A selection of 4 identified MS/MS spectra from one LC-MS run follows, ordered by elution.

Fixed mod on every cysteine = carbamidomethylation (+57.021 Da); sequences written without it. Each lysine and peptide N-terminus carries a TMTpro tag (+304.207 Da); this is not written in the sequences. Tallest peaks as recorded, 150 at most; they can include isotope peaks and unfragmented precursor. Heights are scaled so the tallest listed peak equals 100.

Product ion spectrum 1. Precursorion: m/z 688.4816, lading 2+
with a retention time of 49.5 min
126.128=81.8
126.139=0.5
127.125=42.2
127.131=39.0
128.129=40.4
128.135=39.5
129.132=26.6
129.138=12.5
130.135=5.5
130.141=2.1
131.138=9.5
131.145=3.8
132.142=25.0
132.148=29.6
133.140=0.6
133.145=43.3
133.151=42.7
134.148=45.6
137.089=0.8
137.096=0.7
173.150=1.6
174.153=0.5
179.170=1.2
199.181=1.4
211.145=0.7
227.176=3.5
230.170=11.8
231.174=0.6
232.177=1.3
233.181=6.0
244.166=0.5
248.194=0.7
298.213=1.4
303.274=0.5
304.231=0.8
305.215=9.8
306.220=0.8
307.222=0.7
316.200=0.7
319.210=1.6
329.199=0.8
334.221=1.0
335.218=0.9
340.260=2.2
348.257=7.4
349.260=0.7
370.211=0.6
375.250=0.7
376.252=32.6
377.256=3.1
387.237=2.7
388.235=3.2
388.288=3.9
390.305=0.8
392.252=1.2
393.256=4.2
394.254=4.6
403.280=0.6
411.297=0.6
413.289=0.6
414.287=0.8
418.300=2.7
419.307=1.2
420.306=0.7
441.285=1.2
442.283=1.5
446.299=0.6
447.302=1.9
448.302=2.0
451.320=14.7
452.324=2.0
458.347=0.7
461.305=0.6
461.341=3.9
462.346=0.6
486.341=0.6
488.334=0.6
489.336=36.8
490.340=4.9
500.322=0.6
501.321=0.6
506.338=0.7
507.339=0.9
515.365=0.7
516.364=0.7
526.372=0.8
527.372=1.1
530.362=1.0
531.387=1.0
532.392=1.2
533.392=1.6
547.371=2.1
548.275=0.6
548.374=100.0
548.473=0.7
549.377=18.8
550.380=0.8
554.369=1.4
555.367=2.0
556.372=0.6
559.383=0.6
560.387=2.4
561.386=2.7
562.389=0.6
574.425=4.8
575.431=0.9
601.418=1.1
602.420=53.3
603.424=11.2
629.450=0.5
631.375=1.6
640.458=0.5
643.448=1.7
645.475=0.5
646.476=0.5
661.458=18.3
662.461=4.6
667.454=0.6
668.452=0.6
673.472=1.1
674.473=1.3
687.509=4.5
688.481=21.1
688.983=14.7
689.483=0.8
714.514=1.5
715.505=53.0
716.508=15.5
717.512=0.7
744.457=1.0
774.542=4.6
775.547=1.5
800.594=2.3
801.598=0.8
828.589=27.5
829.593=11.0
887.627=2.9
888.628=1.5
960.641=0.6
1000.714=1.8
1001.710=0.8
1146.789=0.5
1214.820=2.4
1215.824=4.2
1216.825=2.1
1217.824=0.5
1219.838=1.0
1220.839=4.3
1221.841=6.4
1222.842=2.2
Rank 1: ALLIIPK
Reliability: 99%
Fragment annotation: {"548.374": "y2", "126.128": "reporter ion", "602.420": "b3", "715.505": "b4", "134.148": "reporter ion", "133.145": "reporter ion", "133.151": "reporter ion", "127.125": "reporter ion", "128.129": "reporter ion", "128.135": "reporter ion", "127.131": "reporter ion", "489.336": "b2", "376.252": "b1", "132.148": "reporter ion", "828.589": "b5", "129.132": "reporter ion", "132.142": "reporter ion", "688.481": "parent²⁺", "549.377": "y2 isotope", "661.458": "y3", "716.508": "b4 isotope", "451.320": "y1", "688.983": "parent²⁺ isotope", "129.138": "reporter ion", "603.424": "b3 isotope", "829.593": "b5 isotope", "305.215": "tag ion", "131.138": "reporter ion", "348.257": "a1", "130.135": "reporter ion", "490.340": "b2 isotope", "574.425": "a3", "662.461": "y3 isotope", "774.542": "y4", "687.509": "a4", "461.341": "a2", "131.145": "reporter ion", "227.176": "internal-LL", "377.256": "b1 isotope", "887.627": "y5", "800.594": "a5", "340.260": "internal-LLI", "130.141": "reporter ion", "452.324": "y1 isotope", "1000.714": "y6", "643.448": "y3-H2O", "775.547": "y4 isotope", "888.628": "y5 isotope", "199.181": "internal-LL-CO", "530.362": "y2-H2O", "575.431": "a3 isotope", "801.598": "a5 isotope", "306.220": "tag ion isotope", "689.483": "parent²⁺ 2nd isotope", "1001.710": "y6 isotope", "550.380": "y2 2nd isotope", "211.145": "internal-IP", "717.512": "b4 2nd isotope", "349.260": "a1 isotope", "133.140": "reporter ion", "462.346": "a2 isotope"}

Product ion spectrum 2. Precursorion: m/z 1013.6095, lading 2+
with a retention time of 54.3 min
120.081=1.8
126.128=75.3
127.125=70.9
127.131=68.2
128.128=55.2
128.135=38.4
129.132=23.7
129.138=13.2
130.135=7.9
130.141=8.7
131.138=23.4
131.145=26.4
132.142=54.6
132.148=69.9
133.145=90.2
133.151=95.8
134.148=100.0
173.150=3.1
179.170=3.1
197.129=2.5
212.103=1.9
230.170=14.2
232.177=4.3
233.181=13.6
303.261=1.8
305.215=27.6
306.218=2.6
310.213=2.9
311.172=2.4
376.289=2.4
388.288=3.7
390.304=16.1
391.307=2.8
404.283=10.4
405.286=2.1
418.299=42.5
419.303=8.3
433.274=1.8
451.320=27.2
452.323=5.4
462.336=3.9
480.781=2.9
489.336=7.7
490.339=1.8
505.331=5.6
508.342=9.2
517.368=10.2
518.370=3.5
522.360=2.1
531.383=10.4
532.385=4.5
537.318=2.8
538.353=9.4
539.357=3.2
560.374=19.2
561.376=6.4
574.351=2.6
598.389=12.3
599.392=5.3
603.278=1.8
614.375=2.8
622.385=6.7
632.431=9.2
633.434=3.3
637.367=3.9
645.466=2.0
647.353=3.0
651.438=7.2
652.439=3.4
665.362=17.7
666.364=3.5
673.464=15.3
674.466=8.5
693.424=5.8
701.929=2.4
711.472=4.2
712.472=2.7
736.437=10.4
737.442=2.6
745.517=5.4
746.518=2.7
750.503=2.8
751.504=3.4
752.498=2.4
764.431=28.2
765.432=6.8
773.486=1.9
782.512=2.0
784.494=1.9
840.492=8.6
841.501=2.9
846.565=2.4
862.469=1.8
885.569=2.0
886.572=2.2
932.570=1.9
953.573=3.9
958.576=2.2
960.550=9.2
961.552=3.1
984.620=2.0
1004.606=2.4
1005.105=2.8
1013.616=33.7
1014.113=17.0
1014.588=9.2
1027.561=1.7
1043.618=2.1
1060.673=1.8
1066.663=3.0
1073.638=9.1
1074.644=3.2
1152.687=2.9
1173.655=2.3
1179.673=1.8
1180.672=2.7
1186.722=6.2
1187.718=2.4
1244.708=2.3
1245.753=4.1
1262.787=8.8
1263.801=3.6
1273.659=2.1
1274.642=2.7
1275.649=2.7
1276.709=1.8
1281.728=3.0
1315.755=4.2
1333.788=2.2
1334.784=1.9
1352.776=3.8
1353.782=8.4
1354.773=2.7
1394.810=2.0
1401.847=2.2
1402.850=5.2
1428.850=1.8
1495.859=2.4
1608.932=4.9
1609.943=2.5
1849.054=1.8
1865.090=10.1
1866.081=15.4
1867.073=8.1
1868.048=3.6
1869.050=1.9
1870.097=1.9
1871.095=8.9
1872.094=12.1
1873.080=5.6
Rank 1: LAALPN[+0.9840]VYEVISK
Reliability: 90%
Fragment annotation: {"134.148": "reporter ion", "133.151": "reporter ion", "133.145": "reporter ion", "126.128": "reporter ion", "127.125": "reporter ion", "132.148": "reporter ion", "127.131": "reporter ion", "128.128": "reporter ion", "132.142": "reporter ion", "418.299": "b1", "128.135": "reporter ion", "1013.616": "parent²⁺", "305.215": "tag ion", "451.320": "y1", "131.145": "reporter ion", "129.132": "reporter ion", "131.138": "reporter ion", "560.374": "b3", "1014.113": "parent²⁺ isotope", "390.304": "a1", "673.464": "b4", "129.138": "reporter ion", "538.353": "y2", "130.141": "reporter ion", "674.466": "b4 isotope", "419.303": "b1 isotope", "130.135": "reporter ion", "489.336": "b2", "651.438": "y3", "561.376": "b3 isotope", "452.323": "y1 isotope", "1608.932": "y12", "652.439": "y3 isotope", "539.357": "y2 isotope", "1005.105": "parent-H2O²⁺ isotope", "750.503": "y4", "391.307": "a1 isotope", "306.218": "tag ion isotope", "1609.943": "y12 isotope", "1004.606": "parent-H2O²⁺", "752.498": "b5-H2O", "645.466": "a4", "1276.709": "b9", "490.339": "b2 isotope"}

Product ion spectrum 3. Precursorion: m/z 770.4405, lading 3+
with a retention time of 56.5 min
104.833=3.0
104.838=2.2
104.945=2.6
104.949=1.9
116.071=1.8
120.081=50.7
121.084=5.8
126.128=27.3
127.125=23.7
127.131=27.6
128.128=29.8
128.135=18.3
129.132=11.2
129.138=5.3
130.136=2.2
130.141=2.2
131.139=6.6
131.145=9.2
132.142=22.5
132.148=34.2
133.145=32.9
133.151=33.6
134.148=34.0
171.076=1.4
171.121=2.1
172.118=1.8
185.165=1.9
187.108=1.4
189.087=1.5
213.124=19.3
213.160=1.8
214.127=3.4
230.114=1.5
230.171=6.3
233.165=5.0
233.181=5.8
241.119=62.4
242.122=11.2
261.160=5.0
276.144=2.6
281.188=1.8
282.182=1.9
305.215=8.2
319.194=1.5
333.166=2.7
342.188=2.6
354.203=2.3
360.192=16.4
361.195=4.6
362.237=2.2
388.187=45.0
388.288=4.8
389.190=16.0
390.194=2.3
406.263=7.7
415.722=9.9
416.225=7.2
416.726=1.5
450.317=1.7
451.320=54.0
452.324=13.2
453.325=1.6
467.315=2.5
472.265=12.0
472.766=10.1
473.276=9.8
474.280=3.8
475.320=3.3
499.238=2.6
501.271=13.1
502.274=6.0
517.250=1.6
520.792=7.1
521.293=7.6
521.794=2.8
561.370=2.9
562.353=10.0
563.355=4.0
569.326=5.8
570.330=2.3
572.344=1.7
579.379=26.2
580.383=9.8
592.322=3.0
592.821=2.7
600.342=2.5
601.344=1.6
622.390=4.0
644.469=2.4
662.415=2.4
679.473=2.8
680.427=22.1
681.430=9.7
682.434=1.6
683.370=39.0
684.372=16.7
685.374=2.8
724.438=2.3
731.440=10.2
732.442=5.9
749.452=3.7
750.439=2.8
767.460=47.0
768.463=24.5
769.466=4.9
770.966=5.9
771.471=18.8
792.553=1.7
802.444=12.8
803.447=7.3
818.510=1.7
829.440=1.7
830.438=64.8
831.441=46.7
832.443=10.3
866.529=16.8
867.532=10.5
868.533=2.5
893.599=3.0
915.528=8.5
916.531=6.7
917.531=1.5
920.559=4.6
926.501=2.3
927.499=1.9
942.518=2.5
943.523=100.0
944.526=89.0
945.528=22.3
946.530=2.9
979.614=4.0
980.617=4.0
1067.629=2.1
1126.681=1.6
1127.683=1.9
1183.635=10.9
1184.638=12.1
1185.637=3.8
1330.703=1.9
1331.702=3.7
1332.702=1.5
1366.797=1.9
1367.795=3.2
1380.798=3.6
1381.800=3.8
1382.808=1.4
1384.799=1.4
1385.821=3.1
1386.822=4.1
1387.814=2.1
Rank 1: TYNFLPE[+14.0157]FLVSTQK
Reliability: 90%
Fragment annotation: {"943.523": "b5", "944.526": "b5 isotope", "830.438": "b4", "241.119": "internal-PE[+14.0157]", "451.320": "y1", "120.081": "imm F", "767.460": "y4", "831.441": "b4 isotope", "388.187": "internal-PE[+14.0157]F", "683.370": "b3", "132.148": "reporter ion", "134.148": "reporter ion", "133.151": "reporter ion", "133.145": "reporter ion", "128.128": "reporter ion", "127.131": "reporter ion", "126.128": "reporter ion", "579.379": "y2", "768.463": "y4 isotope", "127.125": "reporter ion", "132.142": "reporter ion", "945.528": "b5 2nd isotope", "680.427": "y3", "213.124": "internal-PE[+14.0157]-CO", "128.135": "reporter ion", "866.529": "y5", "684.372": "b3 isotope", "389.190": "internal-PE[+14.0157]F isotope", "452.324": "y1 isotope", "501.271": "internal-FLPE[+14.0157]", "802.444": "a4", "1184.638": "b7 isotope", "242.122": "internal-PE[+14.0157] isotope", "129.132": "reporter ion", "1183.635": "b7", "867.532": "y5 isotope", "832.443": "b4 2nd isotope", "731.440": "y10-H2O²⁺", "562.353": "y2-NH3", "580.383": "y2 isotope", "681.430": "y3 isotope", "131.145": "reporter ion", "915.528": "a5", "305.215": "tag ion", "406.263": "b1", "803.447": "a4 isotope", "916.531": "a5 isotope", "131.139": "reporter ion", "502.274": "internal-FLPE[+14.0157] isotope", "569.326": "b2", "121.084": "imm F isotope", "129.138": "reporter ion", "261.160": "internal-FL", "233.165": "internal-FL-CO", "769.466": "y4 2nd isotope", "563.355": "y2-NH3 isotope", "980.617": "y6 isotope", "979.614": "y6", "1185.637": "b7 2nd isotope", "749.452": "y4-H2O", "214.127": "internal-PE[+14.0157]-CO isotope", "561.370": "y2-H2O", "946.530": "b5 3rd isotope", "685.374": "b3 2nd isotope", "750.439": "y4-NH3", "600.342": "internal-PE[+14.0157]FLV", "868.533": "y5 2nd isotope", "662.415": "y3-H2O", "354.203": "internal-LPE[+14.0157]", "390.194": "internal-PE[+14.0157]F 2nd isotope", "570.330": "b2 isotope", "926.501": "b5-NH3", "130.141": "reporter ion", "130.136": "reporter ion", "1366.797": "y9", "185.165": "internal-LV-CO", "1330.703": "b8", "927.499": "b5-NH3 isotope", "1127.683": "y7 isotope", "213.160": "internal-LV", "682.434": "y3 2nd isotope", "1126.681": "y7", "601.344": "internal-PE[+14.0157]FLV isotope", "453.325": "y1 2nd isotope", "230.114": "internal-TQ", "917.531": "a5 2nd isotope", "189.087": "internal-ST", "171.076": "internal-ST-H2O", "187.108": "internal-VS"}

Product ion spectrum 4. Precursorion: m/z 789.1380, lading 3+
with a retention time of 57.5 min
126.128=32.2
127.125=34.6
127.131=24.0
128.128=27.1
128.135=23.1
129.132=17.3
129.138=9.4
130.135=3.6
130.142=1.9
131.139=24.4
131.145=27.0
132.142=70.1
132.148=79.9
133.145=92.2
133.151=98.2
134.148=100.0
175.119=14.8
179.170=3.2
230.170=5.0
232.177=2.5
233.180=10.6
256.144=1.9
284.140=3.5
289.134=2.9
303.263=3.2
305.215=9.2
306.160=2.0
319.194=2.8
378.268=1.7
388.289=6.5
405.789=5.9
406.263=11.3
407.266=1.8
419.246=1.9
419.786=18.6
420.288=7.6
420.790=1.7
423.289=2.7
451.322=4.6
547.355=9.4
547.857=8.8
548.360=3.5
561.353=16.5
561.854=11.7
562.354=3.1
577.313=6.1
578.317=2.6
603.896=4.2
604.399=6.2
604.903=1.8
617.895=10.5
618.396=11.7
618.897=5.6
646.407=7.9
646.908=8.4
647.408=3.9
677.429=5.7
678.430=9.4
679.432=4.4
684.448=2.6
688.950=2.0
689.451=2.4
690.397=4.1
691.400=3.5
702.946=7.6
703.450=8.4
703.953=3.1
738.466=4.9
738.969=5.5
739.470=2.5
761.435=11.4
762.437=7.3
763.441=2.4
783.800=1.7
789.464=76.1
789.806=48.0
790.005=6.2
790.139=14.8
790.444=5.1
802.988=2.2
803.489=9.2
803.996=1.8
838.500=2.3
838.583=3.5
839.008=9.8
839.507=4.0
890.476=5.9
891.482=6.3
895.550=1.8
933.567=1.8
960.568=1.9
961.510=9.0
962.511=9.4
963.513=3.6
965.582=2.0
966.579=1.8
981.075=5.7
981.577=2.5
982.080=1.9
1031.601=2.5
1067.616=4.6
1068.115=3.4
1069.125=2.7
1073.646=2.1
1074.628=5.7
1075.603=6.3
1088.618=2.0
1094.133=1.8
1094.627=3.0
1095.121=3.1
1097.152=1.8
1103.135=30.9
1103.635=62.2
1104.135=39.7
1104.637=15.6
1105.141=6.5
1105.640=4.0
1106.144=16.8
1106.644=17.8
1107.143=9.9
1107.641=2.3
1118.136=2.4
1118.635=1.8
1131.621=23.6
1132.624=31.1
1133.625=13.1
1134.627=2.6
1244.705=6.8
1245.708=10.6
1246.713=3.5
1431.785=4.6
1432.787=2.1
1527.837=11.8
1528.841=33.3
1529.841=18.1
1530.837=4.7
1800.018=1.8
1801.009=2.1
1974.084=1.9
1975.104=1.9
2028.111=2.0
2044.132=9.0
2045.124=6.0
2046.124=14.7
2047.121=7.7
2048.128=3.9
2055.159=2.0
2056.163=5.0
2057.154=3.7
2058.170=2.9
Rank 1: TKPWIGLAEALGTLMR
Reliability: 99%
Fragment annotation: {"134.148": "reporter ion", "133.151": "reporter ion", "133.145": "reporter ion", "132.148": "reporter ion", "132.142": "reporter ion", "127.125": "reporter ion", "126.128": "reporter ion", "1132.624": "y11 isotope", "128.128": "reporter ion", "131.145": "reporter ion", "131.139": "reporter ion", "127.131": "reporter ion", "1131.621": "y11", "128.135": "reporter ion", "419.786": "b2²⁺", "129.132": "reporter ion", "561.353": "b4²⁺", "175.119": "y1", "1133.625": "y11 2nd isotope", "1527.837": "y14", "561.854": "b4²⁺ isotope", "618.396": "b5²⁺ isotope", "761.435": "y7", "406.263": "b1", "617.895": "b5²⁺", "129.138": "reporter ion", "962.511": "y9 isotope", "305.215": "tag ion", "961.510": "y9", "646.908": "b6²⁺ isotope", "703.450": "b7²⁺ isotope", "646.407": "b6²⁺", "420.288": "b2²⁺ isotope", "702.946": "b7²⁺", "762.437": "y7 isotope", "1244.705": "y12", "891.482": "y8 isotope", "577.313": "y5", "890.476": "y8", "618.897": "b5²⁺ 2nd isotope", "738.969": "b8²⁺ isotope", "738.466": "b8²⁺", "690.397": "y6", "647.408": "b6²⁺ 2nd isotope", "130.135": "reporter ion", "963.513": "y9 2nd isotope", "691.400": "y6 isotope", "703.953": "b7²⁺ 2nd isotope", "562.354": "b4²⁺ 2nd isotope", "289.134": "y2-NH3", "578.317": "y5 isotope", "1134.627": "y11 3rd isotope", "739.470": "b8²⁺ 2nd isotope", "763.441": "y7 2nd isotope", "838.500": "b10²⁺", "802.988": "b9²⁺", "306.160": "y2", "419.246": "y3", "130.142": "reporter ion", "407.266": "b1 isotope", "378.268": "a1", "420.790": "b2²⁺ 2nd isotope"}

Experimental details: The origin of the sample is Homo sapiens. Experimental condition: material: cells; health: childhood B cell precursor acute lymphoblastic leukemia; extract: soluble protein after heat treatment; fraction: 56. The proteins underwent trypsin digestion. The fragmentation method was HCD, and the measurements were made on Q Exactive HF.